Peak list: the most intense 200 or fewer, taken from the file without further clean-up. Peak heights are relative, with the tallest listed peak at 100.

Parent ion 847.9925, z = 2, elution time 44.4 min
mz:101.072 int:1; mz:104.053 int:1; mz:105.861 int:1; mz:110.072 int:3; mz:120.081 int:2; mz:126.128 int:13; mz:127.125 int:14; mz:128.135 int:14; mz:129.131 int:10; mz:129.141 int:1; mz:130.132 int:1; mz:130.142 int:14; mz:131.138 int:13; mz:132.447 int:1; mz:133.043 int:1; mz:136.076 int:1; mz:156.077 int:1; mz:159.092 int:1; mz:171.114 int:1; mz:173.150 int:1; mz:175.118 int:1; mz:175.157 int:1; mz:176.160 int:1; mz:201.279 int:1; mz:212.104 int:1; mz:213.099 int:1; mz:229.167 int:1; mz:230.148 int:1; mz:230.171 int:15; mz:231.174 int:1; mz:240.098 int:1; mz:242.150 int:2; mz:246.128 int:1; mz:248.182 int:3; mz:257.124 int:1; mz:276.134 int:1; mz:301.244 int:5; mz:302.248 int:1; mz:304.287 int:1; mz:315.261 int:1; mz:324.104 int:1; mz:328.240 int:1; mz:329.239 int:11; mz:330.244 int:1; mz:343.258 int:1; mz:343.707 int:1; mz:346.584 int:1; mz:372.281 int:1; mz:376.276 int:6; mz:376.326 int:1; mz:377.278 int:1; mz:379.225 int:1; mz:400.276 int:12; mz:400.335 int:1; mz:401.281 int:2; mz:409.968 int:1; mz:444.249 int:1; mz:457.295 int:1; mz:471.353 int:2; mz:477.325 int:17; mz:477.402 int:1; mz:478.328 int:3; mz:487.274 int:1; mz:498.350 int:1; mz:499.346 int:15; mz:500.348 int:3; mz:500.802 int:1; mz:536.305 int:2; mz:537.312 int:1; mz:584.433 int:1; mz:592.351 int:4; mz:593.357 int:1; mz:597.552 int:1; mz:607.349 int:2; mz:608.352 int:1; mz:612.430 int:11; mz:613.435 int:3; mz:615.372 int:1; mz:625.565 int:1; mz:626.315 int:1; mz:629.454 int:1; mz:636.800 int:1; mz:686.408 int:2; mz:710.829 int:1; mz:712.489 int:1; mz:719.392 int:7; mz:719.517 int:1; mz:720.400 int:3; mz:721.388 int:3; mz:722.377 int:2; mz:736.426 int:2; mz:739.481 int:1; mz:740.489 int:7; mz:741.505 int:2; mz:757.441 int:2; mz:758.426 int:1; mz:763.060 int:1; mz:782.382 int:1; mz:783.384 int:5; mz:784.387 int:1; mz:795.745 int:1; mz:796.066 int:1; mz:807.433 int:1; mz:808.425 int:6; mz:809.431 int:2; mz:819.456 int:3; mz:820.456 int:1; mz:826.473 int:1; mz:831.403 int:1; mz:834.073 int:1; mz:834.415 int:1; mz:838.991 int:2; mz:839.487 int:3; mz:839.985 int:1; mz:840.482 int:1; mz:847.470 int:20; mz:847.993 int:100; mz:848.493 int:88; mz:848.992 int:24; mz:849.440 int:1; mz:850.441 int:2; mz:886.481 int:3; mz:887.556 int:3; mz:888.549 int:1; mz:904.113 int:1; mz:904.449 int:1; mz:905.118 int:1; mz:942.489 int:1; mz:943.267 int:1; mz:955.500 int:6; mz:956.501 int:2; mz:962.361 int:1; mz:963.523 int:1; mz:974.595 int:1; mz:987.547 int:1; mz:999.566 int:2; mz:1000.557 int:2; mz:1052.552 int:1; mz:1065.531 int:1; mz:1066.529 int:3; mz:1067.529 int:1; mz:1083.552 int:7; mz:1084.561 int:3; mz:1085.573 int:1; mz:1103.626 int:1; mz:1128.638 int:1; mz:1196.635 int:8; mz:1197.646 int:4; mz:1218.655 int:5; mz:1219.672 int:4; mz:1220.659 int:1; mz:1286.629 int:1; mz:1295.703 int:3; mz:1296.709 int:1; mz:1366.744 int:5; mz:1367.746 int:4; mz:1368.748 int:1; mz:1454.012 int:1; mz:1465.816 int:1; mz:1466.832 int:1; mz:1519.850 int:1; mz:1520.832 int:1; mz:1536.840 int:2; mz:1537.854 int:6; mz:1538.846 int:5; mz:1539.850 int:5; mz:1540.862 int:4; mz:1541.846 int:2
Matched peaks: 101.072 immonium Q, 120.081 immonium F, 126.128 reporter ion, 127.125 reporter ion, 128.135 reporter ion, 129.131 reporter ion, 129.141 reporter ion, 130.132 reporter ion, 130.142 reporter ion, 131.138 reporter ion, 171.114 int AV, 230.171 cleaved tag, 231.174 cleaved tag iso1, 242.150 int IQ, 276.134 int QF, 301.244 a1, 302.248 a1 iso1, 329.239 b1, 330.244 b1 iso1, 372.281 a2, 376.276 y1, 377.278 y1 iso1, 400.276 b2, 401.281 b2 iso1, 471.353 a3, 477.325 y2, 478.328 y2 iso1, 499.346 b3, 500.348 b3 iso1, 584.433 a4, 592.351 y3, 593.357 y3 iso1, 612.430 b4, 613.435 b4 iso1, 712.489 a5, 721.388 y4, 740.489 b5, 808.425 y5, 809.431 y5 iso1, 838.991 parent-H2O++, 839.487 parent-H2O++ iso1, 839.985 parent-H2O++ iso2, 840.482 parent-H2O++ iso3, 847.993 parent++, 848.493 parent++ iso1, 848.992 parent++ iso2, 887.556 b6, 955.500 y6, 956.501 y6 iso1, 974.595 b7, 1066.529 y7-NH3, 1067.529 y7-NH3 iso1, 1083.552 y7, 1084.561 y7 iso1, 1085.573 y7 iso2, 1103.626 b8, 1196.635 y8, 1197.646 y8 iso1, 1218.655 b9, 1295.703 y9, 1296.709 y9 iso1, 1366.744 y10, 1367.746 y10 iso1, 1368.748 y10 iso2
Suggested sequence: (+229.16)-VAVIQFSEDTK(+229.16), probability 0.99
Modifications: a TMT 6/10/11-plex tag on the N-terminus and a TMT 6/10/11-plex tag on K11; Elemental formula: C71[13C]8H129N15[15N]2O23; Cleavages seen: 10 of 10; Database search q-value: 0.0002; Stretches of unproven order: none

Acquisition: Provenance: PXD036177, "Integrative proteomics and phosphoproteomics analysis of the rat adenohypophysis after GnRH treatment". Taxonomy: Rattus norvegicus. Sample conditions: material: adenohypophysis; multiplexed conditions: negative control and GnRH (gonadorelin) treated. For digestion, trypsin was used. Spectra were acquired by HCD fragmentation; the instrument was Q Exactive HF.